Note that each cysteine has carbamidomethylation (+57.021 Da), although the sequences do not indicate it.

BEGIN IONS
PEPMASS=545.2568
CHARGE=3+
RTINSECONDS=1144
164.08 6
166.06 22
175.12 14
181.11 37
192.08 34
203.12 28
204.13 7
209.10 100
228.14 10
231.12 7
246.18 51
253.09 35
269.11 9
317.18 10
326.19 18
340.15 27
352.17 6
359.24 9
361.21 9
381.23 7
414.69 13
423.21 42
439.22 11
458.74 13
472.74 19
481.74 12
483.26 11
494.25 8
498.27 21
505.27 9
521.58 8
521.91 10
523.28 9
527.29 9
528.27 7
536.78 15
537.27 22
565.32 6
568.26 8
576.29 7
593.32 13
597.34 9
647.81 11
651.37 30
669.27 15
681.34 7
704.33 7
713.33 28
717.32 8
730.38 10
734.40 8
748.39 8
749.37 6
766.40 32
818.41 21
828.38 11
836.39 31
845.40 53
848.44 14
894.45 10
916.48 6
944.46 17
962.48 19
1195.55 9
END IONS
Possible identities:
1. AHMVDDAQN[+0.9840]NRPHK | 99%
Chemical formula: C66H104N24O23S; Monoisotopic mass: 1632.7427 Da; Bonds covered: 9 of 13; Precursor neutral mass: 1632.749 Da
Explained peaks:
* 209.10 = b2
* 181.11 = a2
* 766.40 = y6
* 651.37 = y5
* 713.33 = y12++
* 340.15 = b3
* 326.19 = y5++
* 669.27 = b6
* 647.81 = y11++
* 483.26 = y8++
* 439.22 = b4
* 521.91 = y13+++ M+1
* 894.45 = y7
* 505.27 = internal-NRPH
* 1195.55 = y10
* 521.58 = y13+++
* 381.23 = y3
* 704.33 = y12-H2O++
* 749.37 = y6-NH3

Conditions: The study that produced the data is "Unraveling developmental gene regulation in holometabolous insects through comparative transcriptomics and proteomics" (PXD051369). The sample derives from Bombyx mori. The sample: material: whole animal; time: pupa, day 3 post-pupation; stage: pupa. Proteins were digested with trypsin. Peptides were fragmented with HCD and the spectra were recorded on Orbitrap Exploris 480.